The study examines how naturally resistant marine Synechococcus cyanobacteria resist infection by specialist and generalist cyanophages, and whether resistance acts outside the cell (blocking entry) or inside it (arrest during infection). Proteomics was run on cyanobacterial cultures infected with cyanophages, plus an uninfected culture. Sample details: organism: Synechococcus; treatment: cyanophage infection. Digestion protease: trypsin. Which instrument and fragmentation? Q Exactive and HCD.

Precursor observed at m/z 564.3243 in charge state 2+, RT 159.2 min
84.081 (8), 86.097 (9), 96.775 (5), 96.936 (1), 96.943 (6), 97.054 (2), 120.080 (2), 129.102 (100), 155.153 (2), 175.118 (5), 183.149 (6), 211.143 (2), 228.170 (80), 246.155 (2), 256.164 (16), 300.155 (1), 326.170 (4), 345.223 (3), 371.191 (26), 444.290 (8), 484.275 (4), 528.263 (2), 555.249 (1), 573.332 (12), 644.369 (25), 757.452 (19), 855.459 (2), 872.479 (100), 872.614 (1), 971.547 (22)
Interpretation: (cam)-VVDLAEVVAR 80%
What each peak is: 872.479 [y(8)] | 129.102 [a(1)] | 228.170 [a(2)] | 371.191 [b(3)] | 644.369 [y(6)] | 971.547 [y(9)] | 757.452 [y(7)] | 256.164 [b(2)] | 573.332 [y(5)] | 86.097 [imm. L/I] | 444.290 [y(4)] | 175.118 [y(1)] | 484.275 [b(4)] | 345.223 [y(3)] | 246.155 [y(2)] | 855.459 [y(8)-NH3] | 300.155 [int. DLA]